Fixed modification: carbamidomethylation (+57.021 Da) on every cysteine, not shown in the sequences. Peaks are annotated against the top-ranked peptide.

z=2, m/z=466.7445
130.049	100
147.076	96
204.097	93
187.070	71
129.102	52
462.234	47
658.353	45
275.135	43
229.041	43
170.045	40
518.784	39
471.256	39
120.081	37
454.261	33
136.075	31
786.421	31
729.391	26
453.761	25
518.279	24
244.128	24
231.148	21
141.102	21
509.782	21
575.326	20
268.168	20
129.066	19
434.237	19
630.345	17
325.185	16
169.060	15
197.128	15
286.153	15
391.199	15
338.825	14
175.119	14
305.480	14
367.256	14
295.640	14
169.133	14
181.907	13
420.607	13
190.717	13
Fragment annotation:
- 147.076: y1
- 204.097: y2
- 275.135: y3
- 471.256: y5
- 244.128: b2
- 462.234: b4
- 658.353: b6
- 729.391: b7
- 786.421: b8
- 129.066: y1-H2O
- 130.049: y1-NH3
- 187.070: y2-NH3
- 434.237: a4
- 169.133: int PV-CO
- 197.128: int PV
- 325.185: int PVAG
- 120.081: imm(F)
Match: KDAFPVAGQ (confidence 99%)
Mods: none
Chemical formula: C42H65N11O13
Precursor mass error: -2.0 ppm
Share of listed intensity explained: 57%
Backbone bonds with an ion: 5 of 8
Source protein: UV excision repair protein RAD23 homolog B (RAD23B, P54727)

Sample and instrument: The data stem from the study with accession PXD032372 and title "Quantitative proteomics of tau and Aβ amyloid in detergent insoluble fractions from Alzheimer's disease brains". The sample analysed here came from Homo sapiens. Sarkosyl-insoluble pellets from frontal cortex of Alzheimer's disease brains were analysed by quantitative proteomics to measure amyloid-beta and tau peptides and their modifications. All runs are from AD brains; there is no control group. The sample: material: frontal cortex; clinical group: Alzheimer's disease. Peptides were produced with Lys-N as the protease. Peptides were fragmented with HCD and the spectra were recorded on Orbitrap Eclipse.